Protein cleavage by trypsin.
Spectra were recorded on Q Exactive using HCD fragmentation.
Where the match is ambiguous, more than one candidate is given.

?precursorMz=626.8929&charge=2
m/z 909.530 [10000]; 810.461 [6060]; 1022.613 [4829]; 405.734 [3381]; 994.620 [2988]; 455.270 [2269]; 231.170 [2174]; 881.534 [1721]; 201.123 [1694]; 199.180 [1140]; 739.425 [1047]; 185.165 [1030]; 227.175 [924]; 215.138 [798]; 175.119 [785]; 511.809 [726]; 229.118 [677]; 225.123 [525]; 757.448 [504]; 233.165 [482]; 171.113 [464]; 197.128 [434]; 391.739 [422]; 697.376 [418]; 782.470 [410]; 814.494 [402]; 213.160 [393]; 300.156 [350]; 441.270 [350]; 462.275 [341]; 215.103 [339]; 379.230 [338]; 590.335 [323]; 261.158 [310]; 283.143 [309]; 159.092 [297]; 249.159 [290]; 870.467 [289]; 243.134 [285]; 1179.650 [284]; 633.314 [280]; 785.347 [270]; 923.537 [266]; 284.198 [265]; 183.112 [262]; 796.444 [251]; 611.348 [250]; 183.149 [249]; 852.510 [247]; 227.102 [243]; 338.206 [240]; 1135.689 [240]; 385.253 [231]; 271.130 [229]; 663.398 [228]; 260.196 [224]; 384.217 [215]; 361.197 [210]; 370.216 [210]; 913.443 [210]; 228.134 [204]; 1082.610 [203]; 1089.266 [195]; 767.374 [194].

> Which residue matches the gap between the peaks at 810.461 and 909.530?
Measured gap 99.069 versus residue mass 99.068: a match to valine (V).

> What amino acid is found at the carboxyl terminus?
Valine, V.

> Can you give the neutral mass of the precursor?
The expression (m/z − 1.00728) × 2 evaluates to 1251.771 Da.

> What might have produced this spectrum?
GFRPPALAVILV (0.99)

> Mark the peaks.
909.530 is b9; 810.461 is b8; 1022.613 is b10; 405.734 is b8(2+); 994.620 is a10; 455.270 is b9(2+); 231.170 is y2; 881.534 is a9; 199.180 is int(IL-CO); 739.425 is b7; 227.175 is int(IL); 511.809 is b10(2+); 171.113 is int(AV); 782.470 is a8; 213.160 is y2-H2O; 284.198 is int(LAV); 1135.689 is b11; 361.197 is b3; 370.216 is b7(2+)

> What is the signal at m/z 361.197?
The signal at m/z 361.197 corresponds to b3, namely the first 3 residues (GFR), charge 1+.

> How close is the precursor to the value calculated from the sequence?
Error in ppm: +0.7 (calculated m/z 626.8924).

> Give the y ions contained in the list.
y2.

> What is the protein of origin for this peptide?
Bifunctional protein FolD (folD, O67736), residues 29 to 40.